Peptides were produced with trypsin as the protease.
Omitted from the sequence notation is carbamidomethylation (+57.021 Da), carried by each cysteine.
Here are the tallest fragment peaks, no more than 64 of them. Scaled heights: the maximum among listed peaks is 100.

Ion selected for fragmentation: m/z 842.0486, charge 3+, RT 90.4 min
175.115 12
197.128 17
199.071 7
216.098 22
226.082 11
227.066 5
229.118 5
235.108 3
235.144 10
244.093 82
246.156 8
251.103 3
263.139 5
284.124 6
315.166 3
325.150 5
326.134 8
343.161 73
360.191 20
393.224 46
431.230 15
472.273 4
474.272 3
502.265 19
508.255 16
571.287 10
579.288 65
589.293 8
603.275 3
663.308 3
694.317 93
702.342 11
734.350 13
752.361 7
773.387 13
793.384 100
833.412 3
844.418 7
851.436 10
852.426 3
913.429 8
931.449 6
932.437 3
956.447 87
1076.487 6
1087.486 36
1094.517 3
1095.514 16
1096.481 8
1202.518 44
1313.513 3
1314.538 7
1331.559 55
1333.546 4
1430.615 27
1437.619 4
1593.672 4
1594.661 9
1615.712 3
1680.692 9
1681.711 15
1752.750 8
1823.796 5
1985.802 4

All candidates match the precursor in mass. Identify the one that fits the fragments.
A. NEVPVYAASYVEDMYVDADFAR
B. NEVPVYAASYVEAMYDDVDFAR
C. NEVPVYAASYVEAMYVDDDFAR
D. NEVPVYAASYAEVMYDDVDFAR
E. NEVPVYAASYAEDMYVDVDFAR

Candidate A.

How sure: 99%
Marked peaks: 793.384 is y7 | 694.317 is y6 | 956.447 is y8 | 244.093 is b2 | 343.161 is b3 | 579.288 is y5 | 1331.559 is y11 | 393.224 is y3 | 1202.518 is y10 | 1087.486 is y9 | 1430.615 is y12 | 216.098 is a2 | 360.191 is int PVY | 502.265 is int PVYAA | 197.128 is int VP | 508.255 is y4 | 431.230 is int PVYA | 773.387 is b7 | 226.082 is b2-H2O | 702.342 is b6 | 235.144 is int VY-CO | 913.429 is b9-H2O | 246.156 is y2 | 326.134 is b3-NH3 | 589.293 is int PVYAAS | 1314.538 is y11-NH3 | 844.418 is b8 | 931.449 is b9 | 227.066 is b2-NH3 | 325.150 is b3-H2O | 229.118 is int EV | 263.139 is int VY | 1593.672 is y13 | 315.166 is a3 | 235.108 is int YA | 251.103 is int SY | 1094.517 is b10